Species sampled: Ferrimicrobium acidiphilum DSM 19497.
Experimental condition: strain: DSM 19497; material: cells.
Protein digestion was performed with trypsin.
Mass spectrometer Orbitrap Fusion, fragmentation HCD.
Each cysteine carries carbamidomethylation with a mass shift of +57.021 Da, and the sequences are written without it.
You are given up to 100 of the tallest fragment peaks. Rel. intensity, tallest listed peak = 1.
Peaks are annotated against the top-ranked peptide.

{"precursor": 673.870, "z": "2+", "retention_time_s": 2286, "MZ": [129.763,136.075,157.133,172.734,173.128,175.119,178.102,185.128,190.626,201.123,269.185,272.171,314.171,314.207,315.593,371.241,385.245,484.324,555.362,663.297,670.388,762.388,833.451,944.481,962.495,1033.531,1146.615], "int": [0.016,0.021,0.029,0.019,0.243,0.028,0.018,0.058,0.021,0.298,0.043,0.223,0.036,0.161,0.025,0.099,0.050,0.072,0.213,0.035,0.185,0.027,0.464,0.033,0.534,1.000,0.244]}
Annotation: 1033.531 is y9; 962.495 is y8; 833.451 is y7; 201.123 is b2; 1146.615 is y10; 173.128 is a2; 272.171 is y2; 555.362 is y5; 670.388 is y6; 314.207 is b3; 371.241 is y3; 484.324 is y4; 185.128 is internal IA; 385.245 is b4; 314.171 is internal IAQ[Deamidated]; 944.481 is y8-H2O; 157.133 is internal IA-CO; 175.119 is y1; 136.075 is imm. Y
Peptide call: SLIAQ[Deamidated]YDALVPR [0.99]
Formula: C61H99N15O19 | Theoretical neutral mass: 1345.7242 Da | Bonds covered: 10 of 11 | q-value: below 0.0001 | Protein match: Neutral endopeptidase (pepO, A0A0D8FS07) | Residues: 527-538 | Order taken from the database: S1-L2